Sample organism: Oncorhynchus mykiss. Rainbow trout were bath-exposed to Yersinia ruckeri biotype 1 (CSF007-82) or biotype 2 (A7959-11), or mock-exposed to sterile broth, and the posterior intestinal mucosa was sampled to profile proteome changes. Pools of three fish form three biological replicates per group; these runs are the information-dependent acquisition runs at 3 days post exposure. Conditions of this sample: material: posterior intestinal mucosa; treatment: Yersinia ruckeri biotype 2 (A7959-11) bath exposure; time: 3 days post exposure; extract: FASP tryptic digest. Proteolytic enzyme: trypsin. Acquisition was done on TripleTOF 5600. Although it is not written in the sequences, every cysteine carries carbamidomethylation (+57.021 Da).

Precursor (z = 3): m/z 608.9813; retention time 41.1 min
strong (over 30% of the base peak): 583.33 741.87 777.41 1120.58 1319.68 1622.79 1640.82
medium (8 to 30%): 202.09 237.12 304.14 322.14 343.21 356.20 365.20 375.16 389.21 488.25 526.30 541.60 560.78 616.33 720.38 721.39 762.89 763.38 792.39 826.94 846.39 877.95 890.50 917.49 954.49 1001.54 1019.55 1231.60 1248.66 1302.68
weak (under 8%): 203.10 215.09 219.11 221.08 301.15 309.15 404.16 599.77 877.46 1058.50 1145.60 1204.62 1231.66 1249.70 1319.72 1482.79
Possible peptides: {"ALGTYAQTELGHGTHLR": 0.99}
PTMs: none | Calculated monoisotopic mass: 1823.9278 Da | Precursor error: -3.2 ppm | Matched intensity: 64% | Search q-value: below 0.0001 | Species: Oncorhynchus mykiss | Precursor neutral mass: 1823.922 Da | Order taken from the database: G13-R17
Labelled peaks:
mz,ion
1640.82,y15
777.41,y7
1120.58,y10
583.33,y5
1319.68,y12
1622.79,y15-H2O
741.87,y13++
890.50,y8
1019.55,y9
792.39,y14++
1248.66,y11
720.38,y6
488.25,b5-H2O
1001.54,y9-H2O
322.14,internal GTY
389.21,y7++
1231.60,y11-NH3
1302.68,y12-NH3
877.46,y16++
301.15,internal AQT